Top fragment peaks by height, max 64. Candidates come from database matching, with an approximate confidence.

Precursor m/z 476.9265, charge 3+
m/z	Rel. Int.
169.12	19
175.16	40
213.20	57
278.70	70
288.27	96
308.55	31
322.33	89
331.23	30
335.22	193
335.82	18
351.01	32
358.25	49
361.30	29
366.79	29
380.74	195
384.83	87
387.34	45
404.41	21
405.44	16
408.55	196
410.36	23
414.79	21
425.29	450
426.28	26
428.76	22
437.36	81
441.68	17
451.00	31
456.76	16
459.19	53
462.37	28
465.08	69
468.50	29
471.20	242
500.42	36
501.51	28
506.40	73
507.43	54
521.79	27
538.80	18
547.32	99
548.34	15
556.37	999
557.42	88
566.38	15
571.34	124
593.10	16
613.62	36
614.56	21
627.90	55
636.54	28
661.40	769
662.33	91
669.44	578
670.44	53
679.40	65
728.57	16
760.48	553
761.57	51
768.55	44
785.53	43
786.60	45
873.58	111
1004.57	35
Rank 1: [TMT6plex]-MDANVLMHLR (confident, 99%)
Modified residues: a TMT 6/10/11-plex tag on the N-terminus
Formula: C58[13C]4H106N17[15N]O16S2
Mass error: -0.2 ppm
Explained intensity: 79%
Backbone bonds with an ion: 8 of 9
Source protein: tRNA (guanine(27)-N(2))-dimethyltransferase (TRMT1L, Q7Z2T5)
Position in protein: 356-365
Protein's organism: Homo sapiens
Measured neutral mass: 1427.758 Da
Peak annotations:
175.16	y1+
213.20	y3++
278.70	y4++
288.27	y2+
335.22	y5++
361.30	b1+
380.74	b5++
384.83	y6++
425.29	y3+
426.28	y3+ isotope
437.36	b6++
471.20	p-H2O+++
547.32	b3+
548.34	b3+ isotope
556.37	y4+
557.42	y4+ isotope
571.34	b8++
627.90	b9++
661.40	b4+
662.33	b4+ isotope
669.44	y5+
670.44	y5+ isotope
760.48	b5+
761.57	b5+ isotope
768.55	y6+
873.58	b6+
1004.57	b7+

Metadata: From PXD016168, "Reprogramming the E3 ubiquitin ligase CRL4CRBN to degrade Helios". Species of origin: Homo sapiens. Sample details: run type: fraction series; strain: Jurkat; material: cells; health: T-cell acute lymphoblastic leukemia cell line; time: 4 hours; tmt channels: vehicle (DMSO) x3, ALV1 1 µM, ALV2 1 µM; fraction: 16. The proteins were cleaved with trypsin. Mass spectrometer Orbitrap Fusion Lumos, fragmentation CID. Low-resolution MS/MS; allow 0.5 m/z on fragment masses.